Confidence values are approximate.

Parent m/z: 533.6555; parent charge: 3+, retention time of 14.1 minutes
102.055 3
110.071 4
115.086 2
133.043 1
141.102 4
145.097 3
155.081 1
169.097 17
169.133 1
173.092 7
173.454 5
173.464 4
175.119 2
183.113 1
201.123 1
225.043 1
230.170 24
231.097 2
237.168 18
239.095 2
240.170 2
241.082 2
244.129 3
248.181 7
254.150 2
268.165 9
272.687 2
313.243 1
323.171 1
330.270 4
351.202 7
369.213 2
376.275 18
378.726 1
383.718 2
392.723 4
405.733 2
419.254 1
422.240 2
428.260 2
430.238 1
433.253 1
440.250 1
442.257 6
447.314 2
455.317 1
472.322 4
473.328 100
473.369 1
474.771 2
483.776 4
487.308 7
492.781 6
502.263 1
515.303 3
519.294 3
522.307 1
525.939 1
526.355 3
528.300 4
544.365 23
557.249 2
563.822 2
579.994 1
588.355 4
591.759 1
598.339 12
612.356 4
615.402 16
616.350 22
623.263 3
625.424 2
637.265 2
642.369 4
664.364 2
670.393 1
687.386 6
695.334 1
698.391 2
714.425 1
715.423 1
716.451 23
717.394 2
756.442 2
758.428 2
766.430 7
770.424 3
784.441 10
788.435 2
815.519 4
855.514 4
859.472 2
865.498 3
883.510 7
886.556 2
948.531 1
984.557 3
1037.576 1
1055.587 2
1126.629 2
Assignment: EEK[TMT6plex]PAVTAAPK[TMT6plex], probability 0.99
Modifications: a TMT 6/10/11-plex tag on K3 and a TMT 6/10/11-plex tag on K11 | Formula: C66[13C]8H125N15[15N]2O21 | Error: +0.1 ppm | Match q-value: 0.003 | Protein: Alpha-crystallin B chain (CRYAB, P02511) | Residues: 164-174 | Precursor neutral mass: 1597.945 Da
Interpreted peaks:
y1 +K[TMT6plex] 376.28
y2 +P 473.33
y2^2 237.17
y3 +A 544.37
y3^2 272.69
y4 +A 615.40
y5 +T 716.45
y6 +V 815.52
y7 +A 886.56
b3 +EEK[TMT6plex] 616.35
b5 +PA 784.44
b5^2 392.72
b6 +V 883.51
b6^2 442.26
b7 +T 984.56
b7^2 492.78
b8 +A 1055.59
b8^2 528.30
b9 +A 1126.63
b9^2 563.82
y2-18 455.32
y3-18 526.36
b2-18 241.08
b3-18 598.34
b5-18 766.43
b5-18^2 383.72
b6-18 865.50
b6-18^2 433.25
b7-18^2 483.78
b8-18 1037.58
b8-18^2 519.29
a1 102.06
a2 231.10
a3 588.36
a5 756.44
a6 855.51
PA-28 internal 141.10
TA-28 internal 145.10
TA-18 internal 155.08
PA internal 169.10
TA internal 173.09
VT-18 internal 183.11
VT internal 201.12
TAA internal 244.13
PAV internal 268.17
PAVT internal 369.21
PAVTA internal 440.25
EK[TMT6plex] internal 487.31
K[TMT6plex]PAV internal 625.42
tag ion 230.17

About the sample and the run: The sample is from Homo sapiens. Cleavage enzyme: trypsin. Acquisition: HCD on Orbitrap Fusion.